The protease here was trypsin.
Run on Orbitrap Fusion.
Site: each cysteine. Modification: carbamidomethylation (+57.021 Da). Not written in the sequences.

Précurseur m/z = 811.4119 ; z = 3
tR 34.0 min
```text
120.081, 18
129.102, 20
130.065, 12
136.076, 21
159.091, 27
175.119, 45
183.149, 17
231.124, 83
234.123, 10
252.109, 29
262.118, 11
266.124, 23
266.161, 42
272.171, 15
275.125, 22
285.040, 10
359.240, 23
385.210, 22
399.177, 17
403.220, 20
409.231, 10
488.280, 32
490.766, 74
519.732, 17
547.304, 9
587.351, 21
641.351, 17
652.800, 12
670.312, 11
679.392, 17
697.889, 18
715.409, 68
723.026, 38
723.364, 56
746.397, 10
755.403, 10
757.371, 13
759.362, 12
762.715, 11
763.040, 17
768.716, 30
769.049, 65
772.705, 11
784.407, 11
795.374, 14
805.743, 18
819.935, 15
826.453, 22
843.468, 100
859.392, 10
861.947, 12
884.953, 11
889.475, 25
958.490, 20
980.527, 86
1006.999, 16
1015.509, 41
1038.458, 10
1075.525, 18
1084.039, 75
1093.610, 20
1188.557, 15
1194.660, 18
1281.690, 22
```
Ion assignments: 175.119 is y1 +R, 359.240 is y3 +AI, 488.280 is y4 +E, 587.351 is y5 +V, 715.409 is y6 +Q, 843.468 is y7 +Q, 980.527 is y8 +H, 490.766 is y8(2+), 1093.610 is y9 +L, 547.304 is y9(2+), 1194.660 is y10 +T, 1281.690 is y11 +S, 641.351 is y11(2+), 697.889 is y12(2+) +L, 755.403 is y13(2+) +D, 884.953 is y15(2+) +MQ, 958.490 is y16(2+) +F, 1015.509 is y17(2+) +N, 1084.039 is y18(2+) +H, 723.026 is y18(3+), 768.716 is y19(3+) +H, 266.161 is b2 +KH, 403.220 is b3 +H, 795.374 is b6 +NFM, 1038.458 is b8 +QD, 519.732 is b8(2+), 670.312 is b11(2+) +LST, 746.397 is y13-H2O(2+), 1006.999 is y17-NH3(2+), 1075.525 is y18-NH3(2+), 385.210 is b3-H2O, 805.743 is precursor-NH3(3+), 234.123 is int NF-CO, 252.109 is int HN, 262.118 is int NF, 266.124 is int HQ, 275.125 is int HH, 399.177 is int HNF, 120.081 is imm. F, 723.364 is y18(3+) iso1, 769.049 is y19(3+) iso1
Proposed sequence: KHHNFMQDLSTLHQQVEAIR (confidence 99%)
Modified residues: none; Elemental formula: C105H166N34O31S; Precursor error: -1.7 ppm; Share of listed intensity explained: 75%; Backbone bonds with an ion: 18 of 19; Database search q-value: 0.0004; Precursor neutral mass: 2431.214 Da